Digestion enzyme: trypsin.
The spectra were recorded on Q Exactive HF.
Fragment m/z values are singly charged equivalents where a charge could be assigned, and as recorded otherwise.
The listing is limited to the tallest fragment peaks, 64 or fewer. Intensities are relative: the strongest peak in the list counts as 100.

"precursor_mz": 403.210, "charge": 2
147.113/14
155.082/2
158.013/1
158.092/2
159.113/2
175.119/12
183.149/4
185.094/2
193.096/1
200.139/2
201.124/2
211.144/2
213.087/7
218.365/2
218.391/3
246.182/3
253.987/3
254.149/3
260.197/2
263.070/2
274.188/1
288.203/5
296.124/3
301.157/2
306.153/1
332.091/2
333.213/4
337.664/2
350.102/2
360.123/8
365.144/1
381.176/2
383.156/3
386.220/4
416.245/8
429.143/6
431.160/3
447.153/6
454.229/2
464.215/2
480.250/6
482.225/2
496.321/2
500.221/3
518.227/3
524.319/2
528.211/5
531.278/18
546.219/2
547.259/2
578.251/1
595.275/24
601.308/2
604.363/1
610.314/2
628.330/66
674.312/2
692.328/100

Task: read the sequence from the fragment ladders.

The uncharged mass of the precursor at m/z 403.210 (2+) is 804.405 Da.

y series, reading in from the C-terminus, initial value water plus a proton (19.018):
y1 147.113: +128.095 = K
y2 246.182: +99.069 = V
y3 333.213: +87.031 = S
y4 480.250: +147.037 = M(+15.99)
y5 595.275: +115.025 = D
y6 692.328: +97.053 = P
What remains between the final y ion and the whole peptide (MH+)? 113.08 = L/I

The sequence assigned to this spectrum is LPDM(ox)SVK, and its computed mass is 804.405 Da. Telling L from I takes more than these masses.

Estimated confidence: 99%
Marked peaks: 147.113 [y1] | 183.149 [a2] | 185.094 [internal-PD-CO] | 211.144 [b2] | 213.087 [internal-PD] | 246.182 [y2] | 263.070 [internal-DM(ox)] | 332.091 [internal-DM(ox)S-H2O] | 333.213 [y3] | 337.664 [y6-H2O²⁺] | 350.102 [internal-DM(ox)S] | 360.123 [internal-PDM(ox)] | 447.153 [internal-PDM(ox)S] | 480.250 [y4] | 531.278 [y5-CH4SO] | 546.219 [internal-PDM(ox)SV] | 578.251 [y5-NH3] | 595.275 [y5] | 628.330 [y6-CH4SO] | 674.312 [y6-H2O] | 692.328 [y6]